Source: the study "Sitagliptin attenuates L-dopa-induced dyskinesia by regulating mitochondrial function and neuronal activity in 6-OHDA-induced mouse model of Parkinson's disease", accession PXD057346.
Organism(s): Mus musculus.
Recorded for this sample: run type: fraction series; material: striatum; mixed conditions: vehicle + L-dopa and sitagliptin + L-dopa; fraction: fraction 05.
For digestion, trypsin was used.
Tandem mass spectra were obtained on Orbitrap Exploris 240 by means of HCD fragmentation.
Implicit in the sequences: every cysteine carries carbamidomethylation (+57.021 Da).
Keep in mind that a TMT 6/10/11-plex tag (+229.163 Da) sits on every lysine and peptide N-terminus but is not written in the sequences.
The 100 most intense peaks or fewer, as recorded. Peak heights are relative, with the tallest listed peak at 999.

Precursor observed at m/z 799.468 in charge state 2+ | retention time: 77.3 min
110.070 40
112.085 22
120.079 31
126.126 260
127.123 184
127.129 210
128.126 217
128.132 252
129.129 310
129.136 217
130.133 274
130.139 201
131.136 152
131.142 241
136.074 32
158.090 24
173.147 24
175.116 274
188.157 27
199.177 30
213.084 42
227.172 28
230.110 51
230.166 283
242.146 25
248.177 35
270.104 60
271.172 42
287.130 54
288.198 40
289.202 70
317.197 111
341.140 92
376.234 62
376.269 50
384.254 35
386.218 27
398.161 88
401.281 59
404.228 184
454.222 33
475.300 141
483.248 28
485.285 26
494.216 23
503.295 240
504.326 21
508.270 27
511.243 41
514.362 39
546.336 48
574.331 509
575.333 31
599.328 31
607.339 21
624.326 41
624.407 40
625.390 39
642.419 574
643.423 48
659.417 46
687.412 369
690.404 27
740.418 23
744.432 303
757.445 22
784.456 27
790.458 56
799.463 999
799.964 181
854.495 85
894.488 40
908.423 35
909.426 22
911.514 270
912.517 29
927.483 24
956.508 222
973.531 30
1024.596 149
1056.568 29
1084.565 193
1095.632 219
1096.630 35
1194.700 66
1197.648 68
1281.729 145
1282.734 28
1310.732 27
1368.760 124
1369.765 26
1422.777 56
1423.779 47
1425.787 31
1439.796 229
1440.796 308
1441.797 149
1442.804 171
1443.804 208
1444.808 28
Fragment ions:
m/z 175.116: y1
m/z 288.198: y2
m/z 401.281: y3
m/z 514.362: y4
m/z 642.419: y5
m/z 757.445: y6
m/z 854.495: y7
m/z 911.514: y8
m/z 1024.596: y9
m/z 1095.632: y10
m/z 1194.700: y11
m/z 1281.729: y12
m/z 317.197: b1
m/z 404.228: b2
m/z 503.295: b3
m/z 574.331: b4
m/z 687.412: b5
m/z 744.432: b6
m/z 956.508: b8
m/z 1084.565: b9
m/z 1197.648: b10
m/z 1310.732: b11
m/z 158.090: y1-NH3
m/z 271.172: y2-NH3
m/z 384.254: y3-NH3
m/z 625.390: y5-NH3
m/z 740.418: y6-NH3
m/z 894.488: y8-NH3
m/z 386.218: b2-H2O
m/z 485.285: b3-H2O
m/z 289.202: a1
m/z 376.234: a2
m/z 475.300: a3
m/z 546.336: a4
m/z 659.417: a5
m/z 1056.568: a9
m/z 1282.734: a11
m/z 790.458: parent-H2O++
m/z 799.463: parent++
m/z 199.177: internal IL-CO
m/z 213.084: internal PD
m/z 227.172: internal IL
m/z 242.146: internal QI
m/z 270.104: internal GPD
m/z 341.140: internal PDQ
m/z 398.161: internal GPDQ
m/z 454.222: internal PDQI
m/z 112.085: Imm-R-NH3
m/z 230.166: tag ion
m/z 126.126: tag reporter
m/z 127.123: tag reporter
m/z 127.129: tag reporter
m/z 128.126: tag reporter
m/z 128.132: tag reporter
m/z 129.129: tag reporter
m/z 129.136: tag reporter
m/z 130.133: tag reporter
m/z 130.139: tag reporter
m/z 131.136: tag reporter
m/z 131.142: tag reporter
m/z 575.333: b4 iso1
m/z 643.423: y5 iso1
m/z 799.964: parent++ iso1
m/z 912.517: y8 iso1
m/z 1096.630: y10 iso1
Hits:
- SSVALGPDQILLR (prob. 0.99)
Mods: only the fixed ones | Monoisotopic mass: 1596.9402 Da | Bonds covered: 12 of 12 | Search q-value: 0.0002 | Taxon: Mus musculus | Precursor neutral mass: 1596.921 Da | Order taken from the database: none